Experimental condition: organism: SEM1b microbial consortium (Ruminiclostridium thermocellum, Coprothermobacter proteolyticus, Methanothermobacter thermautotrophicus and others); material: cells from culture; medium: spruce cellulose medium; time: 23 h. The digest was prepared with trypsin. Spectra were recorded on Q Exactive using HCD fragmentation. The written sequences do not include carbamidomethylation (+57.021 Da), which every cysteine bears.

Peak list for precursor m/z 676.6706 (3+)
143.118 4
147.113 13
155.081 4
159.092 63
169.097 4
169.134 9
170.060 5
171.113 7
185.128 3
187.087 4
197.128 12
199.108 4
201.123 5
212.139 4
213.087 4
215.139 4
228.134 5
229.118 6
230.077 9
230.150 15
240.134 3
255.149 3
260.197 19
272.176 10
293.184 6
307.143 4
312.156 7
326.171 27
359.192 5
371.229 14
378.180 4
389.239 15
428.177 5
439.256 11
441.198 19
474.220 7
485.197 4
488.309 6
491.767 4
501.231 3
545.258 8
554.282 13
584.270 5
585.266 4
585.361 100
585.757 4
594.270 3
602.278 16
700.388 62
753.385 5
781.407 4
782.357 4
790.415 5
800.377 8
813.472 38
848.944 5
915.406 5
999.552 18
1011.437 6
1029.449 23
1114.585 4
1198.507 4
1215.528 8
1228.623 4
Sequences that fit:
- TKEDAGPTN(+0.98)NWIDPVELK	favoured, 80%
- TKEDAGPTNN(+0.98)WIDPVELK	outside chance, 20%
Observed mass: 2026.990 Da
Peak labels (best match):
y1	147.113
int GP	155.081
imm W	159.092
int PV-CO	169.134
int PT-CO	171.113
int PV	197.128
int PT	199.108
int ID-CO	201.123
b2-H2O	212.139
int DP	213.087
int ID	229.118
int N(+0.98)N	230.077
b2	230.150
y2	260.197
y5++	293.184
int DPV	312.156
int IDP	326.171
b3	359.192
y3-H2O	371.229
y3	389.239
int PTN(+0.98)N	428.177
int PVEL	439.256
int DPVE	441.198
b4	474.220
y4	488.309
y8-NH3++	491.767
b5	545.258
b6-H2O	584.270
y5	585.361
b6	602.278
y6	700.388
b8	800.377
y7	813.472
b9	915.406
y8	999.552
b10-H2O	1011.437
b10	1029.449
b11-NH3	1198.507
b11	1215.528
y10	1228.623